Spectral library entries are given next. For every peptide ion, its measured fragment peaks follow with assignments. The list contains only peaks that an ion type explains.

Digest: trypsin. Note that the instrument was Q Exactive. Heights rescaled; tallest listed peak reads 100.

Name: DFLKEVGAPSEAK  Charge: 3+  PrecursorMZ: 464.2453
120.081	61	immonium F
129.102	100	y(1)-H2O
130.086	13	y(1)-NH3
147.113	24	y(1)
157.097	11	int(VG)
167.081	13	int(PS-H2O)
185.092	17	int(PS)
200.139	10	y(2)-H2O
201.123	12	y(2)-NH3
218.150	46	y(2)
235.108	90	a(2)
242.186	12	int(LK)
263.103	32	b(2)
266.142	40	y(5)^2
288.118	9	int(SEA)
296.124	21	int(PSE-H2O)
314.134	26	int(PSE)
329.182	19	y(3)-H2O
414.237	12	int(KEVG)
434.225	41	y(4)
513.264	10	y(5)-H2O
531.277	75	y(5)
615.313	12	b(5)-H2O
633.325	13	b(5)
659.335	15	y(7)
Confidence: 0.99

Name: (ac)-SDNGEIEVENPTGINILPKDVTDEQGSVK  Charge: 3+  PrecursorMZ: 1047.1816
129.102	13	y(1)-H2O
227.066	23	b(2)-H2O
228.134	11	int(IN)
230.077	22	int(DN)
243.134	17	int(EI)
301.114	11	int(NGE)
341.219	16	int(INI)
359.120	24	b(3)
369.216	10	int(PTGI)
390.235	14	y(4)
398.130	16	b(4)-H2O
399.114	62	b(4)-NH3
416.141	100	b(4)
483.258	16	int(PTGIN)
518.293	10	y(5)
527.173	26	b(5)-H2O
528.158	52	b(5)-NH3
545.183	68	b(5)
596.341	20	int(PTGINI)
641.239	11	b(6)-NH3
647.335	22	y(6)
651.830	14	y(12)^2
658.266	18	b(6)
863.409	15	y(8)
962.477	12	y(9)
1006.039	24	y(19)^2
1077.505	14	y(10)
1302.656	71	y(12)
1415.739	22	y(13)
1642.863	10	y(15)
Confidence: 0.99

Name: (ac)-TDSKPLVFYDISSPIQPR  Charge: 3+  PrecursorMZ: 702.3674
120.081	62	immonium F
136.076	88	immonium Y
175.119	10	y(1)
183.149	24	int(PL-CO)
201.123	21	int(IS)
211.144	28	int(PL)
229.118	14	int(DI)
241.082	10	b(2)-H2O
255.144	13	y(2)-NH3
272.171	30	y(2)
279.097	18	int(YD)
305.688	12	y(5)^2
310.212	20	int(PLV)
339.202	21	int(PIQ)
400.230	13	y(3)
426.166	17	int(FYD)
438.311	10	int(KPLV)
457.283	12	int(PLVF)
513.319	11	y(4)
610.367	74	y(5)
697.399	43	y(6)
735.370	13	int(PLVFYD)
765.417	10	b(7)-H2O
783.425	15	b(7)
784.431	100	y(7)
897.518	17	y(8)
1012.544	17	y(9)
1208.589	12	b(10)
Confidence: 0.99